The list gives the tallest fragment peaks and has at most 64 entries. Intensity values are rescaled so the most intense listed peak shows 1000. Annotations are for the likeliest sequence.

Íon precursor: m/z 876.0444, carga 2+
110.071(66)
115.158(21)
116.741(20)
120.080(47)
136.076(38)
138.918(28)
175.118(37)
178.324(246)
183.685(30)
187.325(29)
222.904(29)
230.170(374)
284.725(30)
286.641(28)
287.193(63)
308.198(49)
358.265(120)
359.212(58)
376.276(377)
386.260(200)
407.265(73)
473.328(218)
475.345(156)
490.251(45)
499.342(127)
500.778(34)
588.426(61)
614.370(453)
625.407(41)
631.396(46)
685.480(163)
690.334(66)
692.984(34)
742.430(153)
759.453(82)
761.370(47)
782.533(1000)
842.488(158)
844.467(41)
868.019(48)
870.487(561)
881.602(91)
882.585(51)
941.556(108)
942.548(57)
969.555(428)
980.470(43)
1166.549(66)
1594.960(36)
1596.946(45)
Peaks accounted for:
whole tag	230.170
b1	287.193
int(PPL)	308.198
a2	358.265
y1	376.276
b2	386.260
int(VPPL)	407.265
y2	475.345
b3	499.342
y3	588.426
b4	614.370
y4	685.480
b5	742.430
y5	782.533
a6	842.488
b6	870.487
y6	881.602
a7	941.556
b7	969.555
Assignment: [TMT6plex]-GVLDQQVPPLVK[TMT6plex]
P(correct): 99%
Modified residues: a TMT 6/10/11-plex tag on the N-terminus and a TMT 6/10/11-plex tag on K12 | Mass error: -0.9 ppm | Matched intensity: 73% | Species: Homo sapiens | Residues the ladder does not order: none

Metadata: The material is from Homo sapiens. Recorded for this sample: material: cultured cells. The protease here was trypsin. Measured on Orbitrap Fusion Lumos (HCD).